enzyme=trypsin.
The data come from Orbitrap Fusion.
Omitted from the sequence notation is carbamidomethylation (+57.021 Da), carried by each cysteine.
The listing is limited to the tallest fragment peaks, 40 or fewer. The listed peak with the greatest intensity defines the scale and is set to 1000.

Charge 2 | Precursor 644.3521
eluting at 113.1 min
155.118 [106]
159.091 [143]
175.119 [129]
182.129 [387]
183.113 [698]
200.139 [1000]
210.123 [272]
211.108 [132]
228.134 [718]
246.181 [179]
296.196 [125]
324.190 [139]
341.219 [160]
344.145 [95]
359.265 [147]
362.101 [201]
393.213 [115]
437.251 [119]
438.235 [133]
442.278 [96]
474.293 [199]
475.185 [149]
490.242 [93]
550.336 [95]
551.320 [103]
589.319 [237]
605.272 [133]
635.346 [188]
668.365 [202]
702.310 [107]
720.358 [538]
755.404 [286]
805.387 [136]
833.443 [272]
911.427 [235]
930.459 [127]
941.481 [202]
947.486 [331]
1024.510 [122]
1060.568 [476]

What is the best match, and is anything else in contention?
QVLNIMDDLVK
Reliability: 0.99

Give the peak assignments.
246.181: y2
359.265: y3
474.293: y4
589.319: y5
720.358: y6
833.443: y7
947.486: y8
1060.568: y9
228.134: b2
341.219: b3
930.459: y8-NH3
210.123: b2-H2O
211.108: b2-NH3
324.190: b3-NH3
437.251: b4-H2O
438.235: b4-NH3
550.336: b5-H2O
551.320: b5-NH3
911.427: b8-H2O
1024.510: b9-H2O
200.139: a2
635.346: precursor-H2O²⁺
344.145: internal DDL
362.101: internal MDD
475.185: internal IMDD

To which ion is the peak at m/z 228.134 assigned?
At m/z 228.134 the ion is b2, which denotes the first 2 residues (QV), charge 1+.

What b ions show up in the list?
b2 and b3.

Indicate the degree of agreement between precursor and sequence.
We calculate m/z 644.3525, so the error is -0.6 ppm.

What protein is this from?
Peptide/opine/nickel uptake family ABC transporter, ATP-binding protein (SPO1546, Q5LT68, Ruegeria pomeroyi), residues 190 to 200.